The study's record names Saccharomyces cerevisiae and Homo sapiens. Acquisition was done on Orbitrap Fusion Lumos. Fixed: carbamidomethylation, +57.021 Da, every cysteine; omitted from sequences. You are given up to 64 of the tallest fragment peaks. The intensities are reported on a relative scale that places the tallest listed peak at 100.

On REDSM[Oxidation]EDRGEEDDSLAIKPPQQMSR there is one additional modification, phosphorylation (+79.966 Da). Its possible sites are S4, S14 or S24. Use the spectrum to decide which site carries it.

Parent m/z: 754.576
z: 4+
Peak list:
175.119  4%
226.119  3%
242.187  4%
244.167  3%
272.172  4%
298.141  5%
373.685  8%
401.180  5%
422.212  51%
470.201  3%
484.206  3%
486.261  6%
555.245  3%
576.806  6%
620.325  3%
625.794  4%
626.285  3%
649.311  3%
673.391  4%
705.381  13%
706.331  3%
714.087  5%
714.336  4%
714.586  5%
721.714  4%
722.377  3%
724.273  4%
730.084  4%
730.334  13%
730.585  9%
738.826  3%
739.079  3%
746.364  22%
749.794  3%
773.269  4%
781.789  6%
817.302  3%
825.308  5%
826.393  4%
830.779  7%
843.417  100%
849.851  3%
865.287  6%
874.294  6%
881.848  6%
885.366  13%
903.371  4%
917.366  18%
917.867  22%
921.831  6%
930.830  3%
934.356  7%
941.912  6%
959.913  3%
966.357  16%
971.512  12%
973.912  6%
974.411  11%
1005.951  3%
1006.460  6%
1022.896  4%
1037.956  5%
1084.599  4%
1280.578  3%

b12(2+) at 773.269 and b13(2+) at 830.779 can be matched with the modification on S4, but not with it on S14. Modification at S4 explains y7(2+) at 422.212, y6 at 746.364 and y7 at 843.417; modification at S24 does not. The modification sits at S4, so the peptide is REDS[Phospho]M[Oxidation]EDRGEEDDSLAIKPPQQMSR.

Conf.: 99%
Fragment annotation: 843.417: y7, 422.212: y7(2+), 746.364: y6, 917.867: b16-98(2+) 13C, 917.366: b16-98(2+), 966.357: b16(2+), 730.334: precursor-98(4+) 13C, 971.512: y8, 974.411: b17-98(2+) 13C, 730.585: precursor-98(4+) 13C2, 373.685: y6(2+), 830.779: b13(2+), 973.912: b17-98(2+), 921.831: b15-18(2+), 874.294: b14(2+), 781.789: b13-98(2+), 486.261: y8(2+), 865.287: b14-18(2+), 881.848: b15-98(2+), 825.308: b14-98(2+), 1037.956: b18-98(2+), 401.180: b3, 730.084: precursor-98(4+), 242.187: internal IK, 1084.599: y9, 175.119: y1, 1022.896: b17(2+), 773.269: b12(2+), 826.393: y7-17, 724.273: b12-98(2+), 930.830: b15(2+), 649.311: y5, 226.119: internal PQ, 470.201: b4-98